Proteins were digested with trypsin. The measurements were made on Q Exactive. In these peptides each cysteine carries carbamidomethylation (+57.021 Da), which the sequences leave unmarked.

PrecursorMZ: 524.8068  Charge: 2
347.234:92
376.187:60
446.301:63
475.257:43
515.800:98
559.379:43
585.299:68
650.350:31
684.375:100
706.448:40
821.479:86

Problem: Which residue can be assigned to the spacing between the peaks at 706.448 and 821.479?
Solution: Gap: 115.031 | Match: aspartate (D) | Residue mass: 115.027

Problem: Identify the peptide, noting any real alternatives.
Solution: QVDFLVISK
Confidence: 99%

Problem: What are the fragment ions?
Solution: 347.234 -> y3, 446.301 -> y4, 559.379 -> y5, 706.448 -> y6, 821.479 -> y7, 585.299 -> b5-H2O, 684.375 -> b6-H2O, 515.800 -> precursor-H2O^2, 376.187 -> internal DFL, 475.257 -> internal VDFL